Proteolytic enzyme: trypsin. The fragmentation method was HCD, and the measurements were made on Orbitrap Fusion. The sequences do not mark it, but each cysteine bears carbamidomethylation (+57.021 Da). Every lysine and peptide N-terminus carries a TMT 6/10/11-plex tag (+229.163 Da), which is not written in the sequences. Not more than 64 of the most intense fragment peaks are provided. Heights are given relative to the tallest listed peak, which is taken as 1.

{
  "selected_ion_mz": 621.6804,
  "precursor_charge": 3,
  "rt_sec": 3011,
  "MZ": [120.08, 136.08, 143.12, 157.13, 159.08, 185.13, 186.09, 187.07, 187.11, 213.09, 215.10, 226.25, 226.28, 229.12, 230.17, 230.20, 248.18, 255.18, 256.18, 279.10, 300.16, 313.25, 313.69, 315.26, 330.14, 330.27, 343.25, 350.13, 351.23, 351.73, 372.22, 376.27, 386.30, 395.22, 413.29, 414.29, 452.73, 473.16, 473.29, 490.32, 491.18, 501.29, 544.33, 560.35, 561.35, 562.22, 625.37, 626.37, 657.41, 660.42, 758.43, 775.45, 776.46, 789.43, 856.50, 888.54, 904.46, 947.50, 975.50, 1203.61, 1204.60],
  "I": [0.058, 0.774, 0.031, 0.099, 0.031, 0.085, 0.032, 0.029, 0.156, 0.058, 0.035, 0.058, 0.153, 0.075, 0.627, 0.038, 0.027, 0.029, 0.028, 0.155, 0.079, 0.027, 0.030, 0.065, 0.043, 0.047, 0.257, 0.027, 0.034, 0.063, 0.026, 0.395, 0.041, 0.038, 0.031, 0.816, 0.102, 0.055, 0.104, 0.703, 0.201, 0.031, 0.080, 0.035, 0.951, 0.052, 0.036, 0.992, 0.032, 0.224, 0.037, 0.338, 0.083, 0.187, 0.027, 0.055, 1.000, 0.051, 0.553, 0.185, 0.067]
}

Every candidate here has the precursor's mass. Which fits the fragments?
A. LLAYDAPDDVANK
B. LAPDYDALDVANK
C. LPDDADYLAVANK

Answer: B

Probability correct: 99%
Peak labels:
136.08,imm(Y)
157.13,internal AL-CO
159.08,internal DA-CO
185.13,internal AL
186.09,internal AN
187.07,internal DA
187.11,internal DV-CO
213.09,internal PD
215.10,internal DV
229.12,internal LD
230.17,tag ion
279.10,internal DY
300.16,internal DAL
315.26,a(1)
343.25,b(1)
350.13,internal YDA
376.27,y(1)
386.30,a(2)
414.29,b(2)
473.29,y(2)-NH3
490.32,y(2)
491.18,internal PDYD
544.33,y(3)-NH3
561.35,y(3)
626.37,b(4)
660.42,y(4)
758.43,y(5)-NH3
775.45,y(5)
789.43,b(5)
888.54,y(6)
904.46,b(6)
947.50,a(7)
975.50,b(7)
1203.61,b(9)